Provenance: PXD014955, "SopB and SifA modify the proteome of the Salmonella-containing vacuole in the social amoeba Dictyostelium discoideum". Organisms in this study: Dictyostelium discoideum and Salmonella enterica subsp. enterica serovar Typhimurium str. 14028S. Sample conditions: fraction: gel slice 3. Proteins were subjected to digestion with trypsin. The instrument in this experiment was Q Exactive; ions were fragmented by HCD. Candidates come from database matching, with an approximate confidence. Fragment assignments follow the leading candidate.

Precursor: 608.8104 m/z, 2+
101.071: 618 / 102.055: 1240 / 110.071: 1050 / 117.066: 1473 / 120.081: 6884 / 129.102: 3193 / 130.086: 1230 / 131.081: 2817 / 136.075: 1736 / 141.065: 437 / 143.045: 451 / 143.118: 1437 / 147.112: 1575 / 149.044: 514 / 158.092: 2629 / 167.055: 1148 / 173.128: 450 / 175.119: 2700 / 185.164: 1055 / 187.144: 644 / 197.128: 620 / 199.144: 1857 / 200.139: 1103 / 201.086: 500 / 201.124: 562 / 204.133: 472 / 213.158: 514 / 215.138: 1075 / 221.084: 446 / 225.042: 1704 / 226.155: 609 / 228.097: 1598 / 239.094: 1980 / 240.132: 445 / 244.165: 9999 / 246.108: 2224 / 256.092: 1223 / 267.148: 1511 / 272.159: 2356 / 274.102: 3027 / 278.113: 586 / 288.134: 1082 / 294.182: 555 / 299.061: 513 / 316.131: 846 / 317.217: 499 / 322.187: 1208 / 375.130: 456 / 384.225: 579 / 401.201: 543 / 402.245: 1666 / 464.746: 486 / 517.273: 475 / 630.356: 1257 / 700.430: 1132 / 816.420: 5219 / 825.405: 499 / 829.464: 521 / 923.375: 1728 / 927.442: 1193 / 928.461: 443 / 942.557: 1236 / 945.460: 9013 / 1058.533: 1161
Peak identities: 175.119 (y1 +R), 402.245 (y3 +NL), 517.273 (y4 +D), 630.356 (y5 +I), 816.420 (y7 +GE), 945.460 (y8 +E), 272.159 (b2 +[+57.0215]-TL), 401.201 (b3 +E), 158.092 (y1-NH3), 927.442 (y8-H2O), 131.081 (a1), 244.165 (a2), 102.055 (immonium E)
What it could be:
1. [+57.0215]-TLEGEIDNLR (60%)
2. none of these (40%)
Precursor neutral mass: 1215.606 Da